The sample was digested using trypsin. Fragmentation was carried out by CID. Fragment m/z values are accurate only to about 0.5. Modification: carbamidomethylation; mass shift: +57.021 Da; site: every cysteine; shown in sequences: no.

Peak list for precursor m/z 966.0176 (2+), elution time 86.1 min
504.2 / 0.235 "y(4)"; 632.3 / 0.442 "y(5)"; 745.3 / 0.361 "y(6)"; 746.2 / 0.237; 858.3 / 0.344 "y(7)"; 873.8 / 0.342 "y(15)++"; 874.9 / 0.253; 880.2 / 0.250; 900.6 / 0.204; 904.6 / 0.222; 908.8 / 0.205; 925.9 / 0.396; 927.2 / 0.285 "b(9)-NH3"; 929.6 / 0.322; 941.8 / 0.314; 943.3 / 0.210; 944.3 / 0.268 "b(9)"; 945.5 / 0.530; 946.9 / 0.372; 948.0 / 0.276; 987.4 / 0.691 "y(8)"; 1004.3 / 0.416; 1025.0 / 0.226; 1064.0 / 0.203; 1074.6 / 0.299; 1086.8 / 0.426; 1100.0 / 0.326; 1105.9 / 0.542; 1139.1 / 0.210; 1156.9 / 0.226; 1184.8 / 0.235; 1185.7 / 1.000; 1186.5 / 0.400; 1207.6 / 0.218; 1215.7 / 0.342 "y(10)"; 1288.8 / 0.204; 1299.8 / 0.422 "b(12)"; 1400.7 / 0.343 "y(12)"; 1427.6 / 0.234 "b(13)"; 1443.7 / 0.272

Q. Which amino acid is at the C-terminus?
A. R (arginine).

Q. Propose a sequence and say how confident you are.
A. AIFQANADLELLQELSR
ID confidence: high

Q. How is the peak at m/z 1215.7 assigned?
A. The peak at m/z 1215.7 belongs to y(10), i.e. the last 10 residues (DLELLQELSR), charge 1+.

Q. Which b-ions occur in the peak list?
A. b9, b12 and b13.

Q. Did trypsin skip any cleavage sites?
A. No.